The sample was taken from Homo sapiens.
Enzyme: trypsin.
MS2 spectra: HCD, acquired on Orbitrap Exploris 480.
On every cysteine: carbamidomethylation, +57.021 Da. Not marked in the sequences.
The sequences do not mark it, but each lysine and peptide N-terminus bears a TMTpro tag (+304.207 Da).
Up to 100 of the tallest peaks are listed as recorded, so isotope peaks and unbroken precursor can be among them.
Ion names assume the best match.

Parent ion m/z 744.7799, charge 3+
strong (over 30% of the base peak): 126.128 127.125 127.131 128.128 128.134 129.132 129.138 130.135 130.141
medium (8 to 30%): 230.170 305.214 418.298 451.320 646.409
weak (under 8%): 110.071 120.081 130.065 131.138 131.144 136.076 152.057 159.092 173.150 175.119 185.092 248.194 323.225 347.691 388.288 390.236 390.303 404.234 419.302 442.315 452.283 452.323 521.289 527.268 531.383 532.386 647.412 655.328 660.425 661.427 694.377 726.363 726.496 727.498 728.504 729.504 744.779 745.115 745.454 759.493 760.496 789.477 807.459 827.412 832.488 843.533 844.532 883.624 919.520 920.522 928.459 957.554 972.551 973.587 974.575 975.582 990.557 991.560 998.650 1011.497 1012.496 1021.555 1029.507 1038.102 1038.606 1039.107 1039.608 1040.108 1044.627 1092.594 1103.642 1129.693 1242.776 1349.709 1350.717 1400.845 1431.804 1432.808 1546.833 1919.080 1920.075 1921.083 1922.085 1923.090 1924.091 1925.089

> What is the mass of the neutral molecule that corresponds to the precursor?
2231.318 Da, from (m/z − 1.00728) × 3.

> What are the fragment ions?
| m/z | ion |
|---|---|
| 451.320 | y1 |
| 883.624 | y2 |
| 442.315 | y2^2 |
| 998.650 | y3 |
| 1129.693 | y4 |
| 1242.776 | y5 |
| 1400.845 | y7 |
| 418.298 | b1 |
| 531.383 | b2 |
| 646.409 | b3 |
| 832.488 | b4 |
| 919.520 | b5 |
| 990.557 | b6 |
| 1103.642 | b7 |
| 1349.709 | b9 |
| 972.551 | b6-H2O |
| 390.303 | a1 |
| 744.779 | prec^3 |
| 159.092 | Imm-W |
| 305.214 | cleaved tag |
| 126.128 | reporter ion |
| 127.125 | reporter ion |
| 127.131 | reporter ion |
| 128.128 | reporter ion |
| 128.134 | reporter ion |
| 129.132 | reporter ion |
| 129.138 | reporter ion |
| 130.135 | reporter ion |
| 130.141 | reporter ion |
| 131.138 | reporter ion |
| 131.144 | reporter ion |
| 419.302 | b1 13C |
| 452.323 | y1 13C |
| 532.386 | b2 13C |
| 647.412 | b3 13C |
| 745.115 | prec^3 13C |
| 745.454 | prec^3 13C2 |
| 920.522 | b5 13C |
| 991.560 | b6 13C |
| 1350.717 | b9 13C |

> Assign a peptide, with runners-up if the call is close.
LIDWSALMDKK
Probability: 99%

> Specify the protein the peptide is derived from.
Serine/threonine-protein kinase N2 (PKN2, Q16513), residues 918 to 928.

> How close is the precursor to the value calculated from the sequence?
Using the theoretical m/z of 744.7796, one obtains an error of +0.4 ppm.